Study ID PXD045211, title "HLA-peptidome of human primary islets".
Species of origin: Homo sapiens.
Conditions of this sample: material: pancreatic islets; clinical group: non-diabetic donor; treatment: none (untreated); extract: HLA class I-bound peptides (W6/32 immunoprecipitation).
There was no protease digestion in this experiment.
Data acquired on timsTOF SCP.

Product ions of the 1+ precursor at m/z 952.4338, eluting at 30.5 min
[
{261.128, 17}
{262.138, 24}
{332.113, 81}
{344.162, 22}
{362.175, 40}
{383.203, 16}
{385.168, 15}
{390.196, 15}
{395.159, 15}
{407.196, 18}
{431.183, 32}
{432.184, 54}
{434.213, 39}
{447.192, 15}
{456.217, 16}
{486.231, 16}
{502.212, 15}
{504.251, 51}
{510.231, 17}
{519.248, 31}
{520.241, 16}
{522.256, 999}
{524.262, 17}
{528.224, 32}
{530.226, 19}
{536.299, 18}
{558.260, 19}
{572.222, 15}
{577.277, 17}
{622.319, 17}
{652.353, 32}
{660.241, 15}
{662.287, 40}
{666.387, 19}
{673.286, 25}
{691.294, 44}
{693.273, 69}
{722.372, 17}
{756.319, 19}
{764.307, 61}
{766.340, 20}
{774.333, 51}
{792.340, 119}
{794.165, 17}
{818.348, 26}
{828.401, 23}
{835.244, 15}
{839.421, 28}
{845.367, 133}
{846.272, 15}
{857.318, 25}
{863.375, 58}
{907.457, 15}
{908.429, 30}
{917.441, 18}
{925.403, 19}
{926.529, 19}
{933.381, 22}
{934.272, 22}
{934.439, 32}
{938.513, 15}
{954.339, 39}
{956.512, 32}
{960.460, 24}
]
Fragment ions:
* 262.138 = y3 +TAA
* 522.256 = y5 +PY
* 332.113 = b3 +SED
* 431.183 = b4 +V
* 528.224 = b5 +P
* 691.294 = b6 +Y
* 792.340 = b7 +T
* 863.375 = b8 +A
* 407.196 = y4-18
* 504.251 = y5-18
* 510.231 = b5-18
* 673.286 = b6-18
* 774.333 = b7-18
* 845.367 = b8-18
* 934.439 = precursor-18
* 261.128 = int PY
* 344.162 = int PYT-18
* 362.175 = int PYT
Ranked matches:
* SEDVPYTAA (99%)
Modified residues: none | Calculated monoisotopic mass: 951.4185 Da | Error: +8.4 ppm | Matched intensity: 62% | Cleavages seen: 6 of 8 | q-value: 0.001 | Source protein: V-type proton ATPase subunit S1 (ATP6AP1, Q15904) | Protein positions: 212-220 | Order not fixed by the main ion series: S1-D3